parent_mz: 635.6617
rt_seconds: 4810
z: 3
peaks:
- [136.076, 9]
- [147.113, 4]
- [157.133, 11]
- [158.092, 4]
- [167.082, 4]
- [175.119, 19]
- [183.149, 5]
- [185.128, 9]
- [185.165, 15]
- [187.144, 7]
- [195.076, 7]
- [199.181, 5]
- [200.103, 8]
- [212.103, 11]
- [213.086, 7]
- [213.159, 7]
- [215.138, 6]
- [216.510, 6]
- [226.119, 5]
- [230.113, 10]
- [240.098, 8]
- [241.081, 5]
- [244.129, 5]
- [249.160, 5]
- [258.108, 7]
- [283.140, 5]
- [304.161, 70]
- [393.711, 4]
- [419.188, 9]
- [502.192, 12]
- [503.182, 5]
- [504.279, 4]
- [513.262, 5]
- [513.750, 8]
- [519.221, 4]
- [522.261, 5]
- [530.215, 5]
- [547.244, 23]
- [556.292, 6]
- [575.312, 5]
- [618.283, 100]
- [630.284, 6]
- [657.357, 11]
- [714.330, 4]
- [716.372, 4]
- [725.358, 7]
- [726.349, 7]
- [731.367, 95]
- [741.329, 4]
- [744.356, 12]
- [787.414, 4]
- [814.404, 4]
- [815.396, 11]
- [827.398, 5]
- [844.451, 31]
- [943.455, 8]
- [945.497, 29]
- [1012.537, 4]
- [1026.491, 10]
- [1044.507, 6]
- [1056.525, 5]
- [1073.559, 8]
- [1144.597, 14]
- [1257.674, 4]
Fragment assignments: {"157.133": "int(IA-CO)", "158.092": "y1-NH3", "175.119": "y1", "185.128": "int(IA)", "187.144": "int(TL-CO)", "200.103": "int(AQ)", "215.138": "int(TL)", "230.113": "a2", "240.098": "b2-H2O", "241.081": "b2-NH3", "244.129": "int(DK)", "258.108": "b2", "304.161": "y2", "419.188": "y3", "502.192": "b4-H2O", "504.279": "int(FDKI)", "522.261": "b9-H2O^2", "530.215": "y4-NH3", "547.244": "y4", "618.283": "y5", "630.284": "b5-H2O", "731.367": "y6", "744.356": "b6-NH3", "814.404": "b7-H2O", "815.396": "b7-NH3", "844.451": "y7", "943.455": "b8-NH3", "945.497": "y8", "1044.507": "b9-NH3", "1056.525": "y9-NH3", "1073.559": "y9", "1144.597": "y10", "1257.674": "y11"}
Interpretation: QEFDKIAQTLIAQDER, probability 99%
Modified residues: none
Calculated monoisotopic mass: 1903.9640 Da
Precursor error: -0.4 ppm
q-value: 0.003
Termini: one end was not made by the enzyme

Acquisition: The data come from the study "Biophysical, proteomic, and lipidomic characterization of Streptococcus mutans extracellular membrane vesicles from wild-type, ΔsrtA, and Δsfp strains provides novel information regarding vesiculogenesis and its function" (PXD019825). Species sampled: Streptococcus mutans serotype C. Experimental condition: material: cytoplasmic membrane; medium: Terleckyj defined medium; genotype: sfp deletion. Digestion: trypsin. For these measurements the instrument was Q Exactive HF.